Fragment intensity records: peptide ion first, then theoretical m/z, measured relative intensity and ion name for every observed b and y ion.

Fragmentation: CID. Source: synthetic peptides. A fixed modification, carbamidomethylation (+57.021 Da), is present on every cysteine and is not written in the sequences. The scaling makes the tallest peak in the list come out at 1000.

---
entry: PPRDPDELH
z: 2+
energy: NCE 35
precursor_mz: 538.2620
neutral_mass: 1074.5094
mz_array: [156.077,195.113,257.119,269.161,282.150,305.645,339.664,351.214,363.159,398.203,404.185,441.209,460.727,466.241,489.736,513.230,563.294,610.283,678.321,725.310,807.363,881.411,920.447,978.464]
intensity_array: [179,4,1,198,7,1,36,54,4,167,228,66,83,789,162,12,6,714,390,39,353,14,1000,50]
annotation: ["y1","b2","y4++","y2","b5++","y5++","b6++","b3","y6++","y3","b7++","y7++","b8++","b4","y8++","y4","b5","y5","b6","y6","b7","y7","b8","y8"]

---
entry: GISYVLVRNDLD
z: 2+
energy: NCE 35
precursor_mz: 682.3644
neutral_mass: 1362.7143
mz_array: [247.129,258.145,362.156,421.208,422.730,444.769,472.264,476.199,501.790,520.277,553.796,559.304,597.312,615.846,632.300,633.361,731.368,732.429,844.452,888.530,943.521,1002.573,1106.584,1117.600,1193.616,1230.684]
intensity_array: [48,12,9,13,2,15,4,61,13,113,22,389,76,1000,410,246,270,265,272,234,103,44,24,300,39,6]
annotation: ["y2","b3","y3","b4","y7++","b8++","y8++","y4","b9++","b5","y9++","b10++","y10++","b11++","y5","b6","y6","b7","y7","b8","y8","b9","y9","b10","y10","b11"]

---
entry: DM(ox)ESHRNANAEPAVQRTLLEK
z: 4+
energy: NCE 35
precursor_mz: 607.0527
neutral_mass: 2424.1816
mz_array: [195.123,253.829,258.106,263.070,276.155,296.121,302.189,329.538,353.217,380.240,381.493,385.568,386.656,389.239,392.112,428.582,443.677,444.269,456.858,479.144,479.196,480.537,490.275,493.803,502.324,513.954,529.322,536.217,556.246,571.736,577.848,616.203,636.257,642.370,649.689,677.888,678.699,679.657,717.352,720.302,721.714,734.910,759.472,760.366,769.836,770.428,770.725,772.304,827.450,833.866,886.347,887.531,905.500,957.384,962.440,986.599,1018.982,1057.636,1071.427,1075.524,1142.464,1154.689,1155.585,1271.507,1283.732]
intensity_array: [5,2,43,59,41,5,6,16,8,18,12,24,51,29,29,14,77,62,37,137,137,28,41,83,58,67,44,160,73,237,410,41,355,136,318,133,457,284,189,44,1000,171,86,298,36,130,130,79,111,30,27,31,4,6,20,39,44,3,3,24,6,46,21,24,1]
annotation: ["y3++","y6+++","b6+++","b2","y2","b7+++","y5++","y8+++","y9+++","y6++","b10+++","y10+++","b6++","y3","b3","y11+++","b7++","y7++","b12+++","b4","b8++","b13+++","y13+++","y8++","y4","y14+++","y9++","b9++","b15+++","b10++","y10++","b5","b11++","y11++","y17+++","y12++","y18+++","b18+++","b19+++","b13++","y19+++","y13++","y6","b20+++","b14++","y14++","y20+++","b6","y15++","b15++","b7","y7","y16++","b8","b17++","y8","b18++","y9","b9","b19++","b10","y10","y20++","b11","y11"]

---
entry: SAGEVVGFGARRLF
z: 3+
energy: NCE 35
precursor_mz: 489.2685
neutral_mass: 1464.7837
mz_array: [159.076,166.086,216.098,218.139,279.170,296.190,331.708,345.140,360.219,433.753,444.209,462.264,511.798,516.267,543.277,561.333,591.373,594.318,600.299,625.854,650.860,654.365,662.410,689.883,747.367,804.389,875.426,923.521]
intensity_array: [56,6,15,1,1,1,2,47,9,10,52,157,367,1,19,250,1,1,5,112,17,1000,1,47,1,1,1,2]
annotation: ["b2","y1","b3","y3++","y2","y4++","y5++","b4","y6++","y7++","b5","y8++","y9++","b11++","b6","y10++","y4","b12++","b7","y11++","b13++","y12++","y5","y13++","b8","b9","b10","y8"]

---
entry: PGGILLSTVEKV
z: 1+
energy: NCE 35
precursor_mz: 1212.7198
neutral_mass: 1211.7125
mz_array: [375.224,438.271,474.292,551.355,575.340,638.387,662.372,739.435,775.456,838.503,888.540,967.546,1001.624,1058.646,1095.641,1115.667]
intensity_array: [5,202,2,295,56,136,262,95,136,180,125,525,22,127,1000,49]
annotation: ["y3","b5","y4","b6","y5","b7","y6","b8","y7","b9","y8","b10","y9","y10","b11","y11"]

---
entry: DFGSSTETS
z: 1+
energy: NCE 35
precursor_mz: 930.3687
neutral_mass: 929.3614
mz_array: [263.103,320.124,336.140,407.156,437.188,494.188,524.220,595.236,611.252,668.273,724.278,815.342,825.326]
intensity_array: [1,11,4,23,15,24,49,101,26,163,713,41,1000]
annotation: ["b2","b3","y3","b4","y4","b5","y5","b6","y6","y7","b7","y8","b8"]